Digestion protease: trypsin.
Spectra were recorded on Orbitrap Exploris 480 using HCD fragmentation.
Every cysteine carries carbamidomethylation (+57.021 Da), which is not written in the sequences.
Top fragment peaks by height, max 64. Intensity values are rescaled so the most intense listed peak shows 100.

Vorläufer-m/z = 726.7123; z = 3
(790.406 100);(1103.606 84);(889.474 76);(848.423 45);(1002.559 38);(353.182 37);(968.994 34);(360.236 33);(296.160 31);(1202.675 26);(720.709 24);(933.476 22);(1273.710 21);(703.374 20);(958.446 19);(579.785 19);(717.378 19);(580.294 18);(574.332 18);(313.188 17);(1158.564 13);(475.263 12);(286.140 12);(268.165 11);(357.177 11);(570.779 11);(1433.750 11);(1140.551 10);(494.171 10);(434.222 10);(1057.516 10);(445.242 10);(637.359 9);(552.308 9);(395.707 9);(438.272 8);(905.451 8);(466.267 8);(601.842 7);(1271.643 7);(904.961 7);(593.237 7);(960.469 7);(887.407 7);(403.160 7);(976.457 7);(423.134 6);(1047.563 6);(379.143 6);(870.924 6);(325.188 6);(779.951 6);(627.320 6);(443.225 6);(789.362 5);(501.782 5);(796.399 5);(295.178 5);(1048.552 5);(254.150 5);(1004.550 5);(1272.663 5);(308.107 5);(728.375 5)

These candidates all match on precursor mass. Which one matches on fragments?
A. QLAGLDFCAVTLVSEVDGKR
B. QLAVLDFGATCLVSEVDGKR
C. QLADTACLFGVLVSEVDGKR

The answer is A, QLAGLDFCAVTLVSEVDGKR.

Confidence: 99%
Assignments: internal GLD at 286.140, b3-H2O at 295.178, b3-NH3 at 296.160, internal FC at 308.107, b3 at 313.188, b4-NH3 at 353.182, internal AGLD at 357.177, y3 at 360.236, internal FCA at 379.143, y7²⁺ at 395.707, internal DFC at 423.134, y8²⁺ at 445.242, b5-NH3 at 466.267, y4 at 475.263, internal DFCA at 494.171, y9²⁺ at 501.782, y10²⁺ at 552.308, y5 at 574.332, y11²⁺ at 601.842, y12²⁺ at 637.359, y6 at 703.374, y13²⁺ at 717.378, precursor-H2O³⁺ at 720.709, y7 at 790.406, y15²⁺ at 848.423, b8-H2O at 887.407, y8 at 889.474, y16²⁺ at 904.961, y17²⁺ at 933.476, b9-H2O at 958.446, y18²⁺ at 968.994, b9 at 976.457, y9 at 1002.559, b10-H2O at 1057.516, y10 at 1103.606, b11-H2O at 1158.564, y11 at 1202.675, b12-H2O at 1271.643, y12 at 1273.710, y13 at 1433.750